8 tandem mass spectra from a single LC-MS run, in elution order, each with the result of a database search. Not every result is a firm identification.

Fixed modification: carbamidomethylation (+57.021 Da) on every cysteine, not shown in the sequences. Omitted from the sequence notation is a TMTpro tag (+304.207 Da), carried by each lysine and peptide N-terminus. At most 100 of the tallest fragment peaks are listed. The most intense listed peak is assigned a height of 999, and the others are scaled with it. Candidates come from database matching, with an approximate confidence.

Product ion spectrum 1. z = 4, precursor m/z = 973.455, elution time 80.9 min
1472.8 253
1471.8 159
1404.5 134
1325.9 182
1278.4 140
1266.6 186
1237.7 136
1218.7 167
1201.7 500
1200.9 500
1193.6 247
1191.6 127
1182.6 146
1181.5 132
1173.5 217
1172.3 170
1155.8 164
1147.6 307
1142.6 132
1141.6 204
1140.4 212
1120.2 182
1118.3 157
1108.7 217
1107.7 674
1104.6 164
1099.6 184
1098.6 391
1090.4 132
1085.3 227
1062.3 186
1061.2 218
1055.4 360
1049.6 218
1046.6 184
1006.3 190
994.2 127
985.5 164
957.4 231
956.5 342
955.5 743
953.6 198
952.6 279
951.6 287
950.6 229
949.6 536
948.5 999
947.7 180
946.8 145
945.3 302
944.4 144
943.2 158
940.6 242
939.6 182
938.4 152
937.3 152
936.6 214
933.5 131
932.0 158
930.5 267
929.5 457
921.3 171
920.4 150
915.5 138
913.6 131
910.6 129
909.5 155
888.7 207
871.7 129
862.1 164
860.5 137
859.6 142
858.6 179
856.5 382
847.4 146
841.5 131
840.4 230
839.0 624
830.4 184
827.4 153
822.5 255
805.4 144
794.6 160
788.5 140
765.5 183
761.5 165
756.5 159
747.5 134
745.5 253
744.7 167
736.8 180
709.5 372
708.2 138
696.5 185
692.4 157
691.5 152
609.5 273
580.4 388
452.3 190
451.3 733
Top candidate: ELDQGTPQYMENM[+15.9949]EQVFEQCQQFEEK via the M+1 peak [0.55]; or ELDQGTPQYM[+15.9949]ENMEQVFEQCQQFEEK via the M+1 peak [0.40]
Annotated peaks for the first candidate: 451.3 y1+, 452.3 y1+ isotope, 580.4 y2+, 692.4 y3-NH3+, 709.5 y3+, 830.4 b5-NH3+, 839.0 y10++, 856.5 y4+, 929.5 b13++, 948.5 b6+, 949.6 b6+ isotope, 994.2 b14++, 1098.6 b16-H2O++, 1107.7 b16++, 1147.6 y15++, 1471.8 y20++

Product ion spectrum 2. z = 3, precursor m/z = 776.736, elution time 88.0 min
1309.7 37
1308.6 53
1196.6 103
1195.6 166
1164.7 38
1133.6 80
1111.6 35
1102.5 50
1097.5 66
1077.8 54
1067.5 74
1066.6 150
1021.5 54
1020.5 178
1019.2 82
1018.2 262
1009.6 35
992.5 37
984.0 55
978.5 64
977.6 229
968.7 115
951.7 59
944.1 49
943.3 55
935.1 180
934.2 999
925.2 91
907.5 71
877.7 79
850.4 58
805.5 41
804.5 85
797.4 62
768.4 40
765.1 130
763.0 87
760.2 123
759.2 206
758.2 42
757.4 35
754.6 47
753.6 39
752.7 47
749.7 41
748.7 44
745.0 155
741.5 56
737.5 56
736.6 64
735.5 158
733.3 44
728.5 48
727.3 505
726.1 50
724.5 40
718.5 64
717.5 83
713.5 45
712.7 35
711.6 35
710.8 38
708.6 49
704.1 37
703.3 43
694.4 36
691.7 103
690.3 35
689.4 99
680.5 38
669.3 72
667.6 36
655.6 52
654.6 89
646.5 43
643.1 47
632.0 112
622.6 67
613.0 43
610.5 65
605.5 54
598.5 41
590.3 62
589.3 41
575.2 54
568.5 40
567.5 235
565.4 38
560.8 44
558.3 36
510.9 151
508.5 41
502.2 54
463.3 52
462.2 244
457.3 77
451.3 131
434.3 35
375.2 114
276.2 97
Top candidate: ETSIN[+0.9840]GLLEDFDNISVTR [0.98]
Annotated peaks: 276.2 y2+, 375.2 y3+, 434.3 b1+, 462.2 y4+, 463.3 y4+ isotope, 510.9 b7++, 567.5 b8++, 632.0 b9++, 689.4 y6+, 690.3 y6+ isotope, 717.5 b4-H2O+, 735.5 b4+, 736.6 b4+ isotope, 763.0 b11++, 797.4 y14++, 804.5 y7+, 805.5 y7+ isotope, 850.4 b5+, 907.5 b6+, 925.2 b14-H2O++, 934.2 b14++, 968.7 b15-H2O++, 977.6 b15++, 1018.2 b16-H2O++, 1020.5 b7+, 1021.5 b7+ isotope, 1066.6 y9+, 1067.5 y9+ isotope, 1133.6 b8+, 1195.6 y10+, 1196.6 y10+ isotope, 1308.6 y11+, 1309.7 y11+ isotope

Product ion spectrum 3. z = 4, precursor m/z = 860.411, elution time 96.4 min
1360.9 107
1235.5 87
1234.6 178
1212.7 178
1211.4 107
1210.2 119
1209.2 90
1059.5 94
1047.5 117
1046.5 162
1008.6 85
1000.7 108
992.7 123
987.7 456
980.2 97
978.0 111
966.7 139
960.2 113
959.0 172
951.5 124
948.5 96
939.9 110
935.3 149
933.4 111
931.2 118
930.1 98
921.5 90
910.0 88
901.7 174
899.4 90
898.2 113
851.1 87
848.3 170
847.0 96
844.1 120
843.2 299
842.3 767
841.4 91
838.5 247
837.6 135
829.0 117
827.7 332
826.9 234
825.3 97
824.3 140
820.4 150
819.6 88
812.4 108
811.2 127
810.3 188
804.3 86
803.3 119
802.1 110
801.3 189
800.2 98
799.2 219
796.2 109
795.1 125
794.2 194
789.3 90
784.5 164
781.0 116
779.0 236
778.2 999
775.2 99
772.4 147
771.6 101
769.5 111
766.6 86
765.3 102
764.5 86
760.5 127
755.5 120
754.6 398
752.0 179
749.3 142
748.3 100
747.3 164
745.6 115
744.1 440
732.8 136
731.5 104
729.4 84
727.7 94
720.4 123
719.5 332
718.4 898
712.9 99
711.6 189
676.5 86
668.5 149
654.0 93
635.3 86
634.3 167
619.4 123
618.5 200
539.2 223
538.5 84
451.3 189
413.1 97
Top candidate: DAQVPGFCGDLGGDEEPPFVLLDTDAAGDR via the M+1 peak [0.90]
Annotated peaks: 718.4 b4+, 719.5 b4+ isotope, 744.1 y14++, 820.4 y8+, 933.4 y9+, 959.0 y18++, 987.7 y19++, 1046.5 y10+, 1047.5 y10+ isotope, 1210.2 y23++, 1360.9 y26++

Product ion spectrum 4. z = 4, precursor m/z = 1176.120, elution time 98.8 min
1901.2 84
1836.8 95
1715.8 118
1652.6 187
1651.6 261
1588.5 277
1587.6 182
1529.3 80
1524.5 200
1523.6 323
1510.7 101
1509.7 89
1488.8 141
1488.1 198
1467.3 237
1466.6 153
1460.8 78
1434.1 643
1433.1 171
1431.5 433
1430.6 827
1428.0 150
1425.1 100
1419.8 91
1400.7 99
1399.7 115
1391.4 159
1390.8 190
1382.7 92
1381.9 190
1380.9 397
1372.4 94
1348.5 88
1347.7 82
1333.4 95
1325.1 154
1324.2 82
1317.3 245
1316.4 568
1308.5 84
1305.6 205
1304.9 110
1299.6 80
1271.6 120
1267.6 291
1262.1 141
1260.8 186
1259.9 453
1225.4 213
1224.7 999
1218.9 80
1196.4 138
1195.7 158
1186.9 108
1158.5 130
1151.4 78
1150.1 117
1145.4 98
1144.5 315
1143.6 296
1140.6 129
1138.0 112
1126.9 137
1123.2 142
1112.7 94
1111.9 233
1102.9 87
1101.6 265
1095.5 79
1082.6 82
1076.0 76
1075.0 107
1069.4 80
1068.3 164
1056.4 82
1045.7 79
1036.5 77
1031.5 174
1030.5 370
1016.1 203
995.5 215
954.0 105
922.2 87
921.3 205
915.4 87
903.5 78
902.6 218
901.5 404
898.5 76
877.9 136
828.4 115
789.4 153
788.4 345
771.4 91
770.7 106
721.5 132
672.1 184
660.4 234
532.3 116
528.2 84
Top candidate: QIQQLEAQVVVLEQSHSPAQLEVDAQQQQLELQQEVER via the M+1 peak [0.85]
Annotated peaks: 532.3 y4+, 660.4 y5+, 788.4 y6+, 789.4 y6+ isotope, 828.4 y13++, 898.5 b5-NH3+, 901.5 y7+, 902.6 y7+ isotope, 1030.5 y8+, 1031.5 y8+ isotope, 1068.3 b16++, 1111.9 b17++, 1143.6 y9+, 1195.7 b19++, 1259.9 b20++, 1271.6 y10+, 1316.4 b21++, 1380.9 b22++, 1399.7 y11+, 1400.7 y11+ isotope, 1430.6 b23++, 1488.1 b24++, 1523.6 b25++, 1587.6 b26++, 1651.6 b27++

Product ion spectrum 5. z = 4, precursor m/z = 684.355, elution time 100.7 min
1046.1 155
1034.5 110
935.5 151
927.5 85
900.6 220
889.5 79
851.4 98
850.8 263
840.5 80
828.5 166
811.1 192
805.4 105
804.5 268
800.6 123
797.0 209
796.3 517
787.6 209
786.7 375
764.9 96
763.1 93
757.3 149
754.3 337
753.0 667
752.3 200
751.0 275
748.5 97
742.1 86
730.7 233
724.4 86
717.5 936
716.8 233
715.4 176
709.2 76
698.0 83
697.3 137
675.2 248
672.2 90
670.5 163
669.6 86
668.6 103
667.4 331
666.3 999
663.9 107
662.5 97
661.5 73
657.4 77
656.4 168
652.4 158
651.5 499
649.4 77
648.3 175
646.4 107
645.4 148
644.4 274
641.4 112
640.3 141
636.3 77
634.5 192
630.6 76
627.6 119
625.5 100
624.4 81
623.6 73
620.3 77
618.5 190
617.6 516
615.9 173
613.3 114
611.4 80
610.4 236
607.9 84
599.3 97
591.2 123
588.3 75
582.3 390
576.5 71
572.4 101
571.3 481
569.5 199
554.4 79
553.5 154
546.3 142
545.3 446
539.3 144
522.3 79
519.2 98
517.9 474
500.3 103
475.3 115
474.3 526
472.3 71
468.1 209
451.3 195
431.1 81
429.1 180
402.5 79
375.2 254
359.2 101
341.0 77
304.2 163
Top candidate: ELQEMVQ[+0.9840]AQAASGEELAVAVAER [0.85]; or ELQEMVQAQ[+0.9840]AASGEELAVAVAER [0.10]
Annotated peaks for the first candidate: 304.2 y2+, 375.2 y3+, 474.3 y4+, 475.3 y4+ isotope, 517.9 b6++, 545.3 y5+, 546.3 y5+ isotope, 615.9 y12++, 644.4 y6+, 645.4 y6+ isotope, 651.5 y13++, 715.4 y7+, 717.5 b10++, 751.0 y15++, 753.0 b11++, 786.7 y16++, 796.3 b12++, 804.5 b4+, 805.4 b4+ isotope, 828.5 y8+, 889.5 b14++, 900.6 y18++, 935.5 b5+, 1034.5 b6+, 1046.1 b17++

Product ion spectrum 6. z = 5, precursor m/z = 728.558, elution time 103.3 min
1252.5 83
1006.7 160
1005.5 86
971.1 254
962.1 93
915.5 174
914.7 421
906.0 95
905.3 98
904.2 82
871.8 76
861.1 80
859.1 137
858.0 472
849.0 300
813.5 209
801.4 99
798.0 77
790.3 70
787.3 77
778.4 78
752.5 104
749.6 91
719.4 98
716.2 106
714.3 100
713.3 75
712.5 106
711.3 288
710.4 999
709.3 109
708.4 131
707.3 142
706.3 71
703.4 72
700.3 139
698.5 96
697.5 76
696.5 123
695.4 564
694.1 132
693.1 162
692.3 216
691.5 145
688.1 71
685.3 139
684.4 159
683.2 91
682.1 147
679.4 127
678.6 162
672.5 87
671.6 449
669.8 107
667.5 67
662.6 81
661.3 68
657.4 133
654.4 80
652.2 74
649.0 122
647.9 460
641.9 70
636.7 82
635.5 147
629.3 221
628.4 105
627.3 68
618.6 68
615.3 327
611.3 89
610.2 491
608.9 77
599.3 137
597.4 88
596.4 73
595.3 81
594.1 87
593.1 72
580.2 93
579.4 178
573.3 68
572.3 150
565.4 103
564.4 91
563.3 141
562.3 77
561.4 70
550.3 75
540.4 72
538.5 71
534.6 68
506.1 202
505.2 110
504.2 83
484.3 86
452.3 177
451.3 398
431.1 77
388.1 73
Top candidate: ADLHDEEDEQDILLAQDLEDMWEQK via the M+2 peak [0.99]
Annotated peaks: 451.3 y1+, 561.4 y2-H2O+, 562.3 y2-NH3+, 579.4 y2+, 615.3 b8++, 635.5 y7++, 749.6 y9++, 801.4 b11++, 849.0 y11++ or b12-H2O++, 858.0 b12++, 914.7 b13++, 962.1 y13++ or b14-H2O++, 971.1 b14++, 1006.7 b15++

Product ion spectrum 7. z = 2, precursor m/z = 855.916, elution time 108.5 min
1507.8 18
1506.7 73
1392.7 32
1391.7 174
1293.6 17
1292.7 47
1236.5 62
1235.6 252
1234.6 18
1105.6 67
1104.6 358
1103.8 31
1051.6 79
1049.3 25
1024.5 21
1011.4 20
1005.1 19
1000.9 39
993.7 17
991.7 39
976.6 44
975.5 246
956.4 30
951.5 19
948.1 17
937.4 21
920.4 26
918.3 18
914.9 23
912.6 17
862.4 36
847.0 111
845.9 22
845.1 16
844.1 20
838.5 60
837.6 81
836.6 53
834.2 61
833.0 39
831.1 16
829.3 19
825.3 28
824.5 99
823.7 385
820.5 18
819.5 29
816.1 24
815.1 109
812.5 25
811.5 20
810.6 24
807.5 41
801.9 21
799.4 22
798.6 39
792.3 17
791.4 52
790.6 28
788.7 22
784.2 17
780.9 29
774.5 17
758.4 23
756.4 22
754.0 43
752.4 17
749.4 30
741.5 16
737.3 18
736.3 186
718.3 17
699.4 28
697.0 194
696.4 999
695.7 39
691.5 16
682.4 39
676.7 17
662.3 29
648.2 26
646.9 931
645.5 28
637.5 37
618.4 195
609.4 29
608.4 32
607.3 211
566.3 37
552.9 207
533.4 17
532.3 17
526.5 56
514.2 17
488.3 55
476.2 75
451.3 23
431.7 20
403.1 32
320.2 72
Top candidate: DLEEALEMGVDW [0.99]
Annotated peaks: 320.2 y2+, 476.2 y4+, 607.3 y5+, 608.4 y5+ isotope, 662.3 b3+, 736.3 y6+, 737.3 y6+ isotope, 791.4 b4+, 792.3 b4+ isotope, 847.0 p-H2O++, 862.4 b5+, 920.4 y8+, 975.5 b6+, 976.6 b6+ isotope, 1104.6 b7+, 1105.6 b7+ isotope, 1235.6 b8+, 1236.5 b8+ isotope, 1292.7 b9+, 1293.6 b9+ isotope, 1391.7 b10+, 1392.7 b10+ isotope, 1506.7 b11+, 1507.8 b11+ isotope

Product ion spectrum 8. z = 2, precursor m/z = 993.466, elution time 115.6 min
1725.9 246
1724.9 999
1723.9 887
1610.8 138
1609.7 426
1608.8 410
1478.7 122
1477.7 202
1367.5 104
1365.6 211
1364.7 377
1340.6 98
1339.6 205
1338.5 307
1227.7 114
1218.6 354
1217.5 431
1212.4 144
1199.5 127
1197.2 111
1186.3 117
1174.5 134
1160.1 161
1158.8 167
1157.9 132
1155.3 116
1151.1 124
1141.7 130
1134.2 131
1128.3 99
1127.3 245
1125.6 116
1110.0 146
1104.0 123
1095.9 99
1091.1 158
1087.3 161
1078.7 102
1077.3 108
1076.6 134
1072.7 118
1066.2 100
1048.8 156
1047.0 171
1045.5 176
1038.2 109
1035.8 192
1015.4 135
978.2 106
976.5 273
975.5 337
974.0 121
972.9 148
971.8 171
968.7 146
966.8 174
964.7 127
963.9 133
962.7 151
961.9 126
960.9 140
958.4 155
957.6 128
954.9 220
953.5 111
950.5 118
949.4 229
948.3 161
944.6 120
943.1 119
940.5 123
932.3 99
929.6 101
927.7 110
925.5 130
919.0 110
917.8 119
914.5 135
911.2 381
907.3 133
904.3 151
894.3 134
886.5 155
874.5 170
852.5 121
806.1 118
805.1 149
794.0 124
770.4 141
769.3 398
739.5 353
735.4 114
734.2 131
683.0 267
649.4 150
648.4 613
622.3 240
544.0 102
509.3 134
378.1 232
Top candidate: DVEPEDPMFLMDPF [0.99]
Annotated peaks: 378.1 y3+, 509.3 y4+, 622.3 y5+, 648.4 b3+, 649.4 b3+ isotope, 769.3 y6+, 770.4 y6+ isotope, 874.5 b5+, 1199.5 b8-H2O+, 1217.5 b8+, 1218.6 b8+ isotope, 1338.5 y11+, 1339.6 y11+ isotope, 1364.7 b9+, 1365.6 b9+ isotope, 1477.7 b10+, 1478.7 b10+ isotope, 1608.8 b11+, 1609.7 b11+ isotope, 1723.9 b12+, 1724.9 b12+ isotope

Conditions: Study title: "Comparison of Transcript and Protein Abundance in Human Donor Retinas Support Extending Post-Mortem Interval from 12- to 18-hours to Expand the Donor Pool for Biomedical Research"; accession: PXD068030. This sample is of Homo sapiens origin. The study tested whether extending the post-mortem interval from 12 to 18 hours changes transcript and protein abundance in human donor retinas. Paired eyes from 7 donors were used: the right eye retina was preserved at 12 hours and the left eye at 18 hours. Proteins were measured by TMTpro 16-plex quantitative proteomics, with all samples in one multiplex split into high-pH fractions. Enzyme used for proteolysis: trypsin. The peptide ions were fragmented by CID; the mass spectrometer was Orbitrap Eclipse. Fragment m/z values are accurate only to about 0.5.